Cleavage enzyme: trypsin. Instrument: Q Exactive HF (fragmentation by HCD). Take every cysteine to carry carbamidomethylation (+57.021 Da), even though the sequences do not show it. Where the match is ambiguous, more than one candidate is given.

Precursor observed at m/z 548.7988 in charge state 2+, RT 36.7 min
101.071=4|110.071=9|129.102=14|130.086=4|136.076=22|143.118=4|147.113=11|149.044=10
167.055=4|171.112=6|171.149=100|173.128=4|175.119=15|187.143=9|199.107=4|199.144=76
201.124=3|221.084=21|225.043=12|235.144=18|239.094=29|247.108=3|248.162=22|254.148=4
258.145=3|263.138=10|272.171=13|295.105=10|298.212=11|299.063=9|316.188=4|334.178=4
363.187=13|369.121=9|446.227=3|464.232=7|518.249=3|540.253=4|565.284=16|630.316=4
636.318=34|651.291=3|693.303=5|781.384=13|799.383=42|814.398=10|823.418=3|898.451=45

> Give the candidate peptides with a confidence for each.
1. VVVYATTDTK, 99%

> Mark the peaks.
[(129.102, "y1-H2O"), (130.086, "y1-NH3"), (136.076, "imm Y"), (147.113, "y1"), (171.149, "a2"), (199.144, "b2"), (235.144, "internal VY-CO"), (248.162, "y2"), (263.138, "internal VY"), (298.212, "b3"), (334.178, "internal VYA"), (363.187, "y3"), (446.227, "y4-H2O"), (464.232, "y4"), (565.284, "y5"), (636.318, "y6"), (799.383, "y7"), (898.451, "y8")]

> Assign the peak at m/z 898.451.
The annotation at m/z 898.451 is y8, which stands for the last 8 residues (VYATTDTK), charge 1+.

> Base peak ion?
What appears at m/z 171.149 is a2, namely the first 2 residues (VV), charge 1+, minus CO.

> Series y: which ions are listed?
y1, y2, y3, y4, y5, y6, y7 and y8.

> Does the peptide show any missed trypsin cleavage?
No missed cleavages.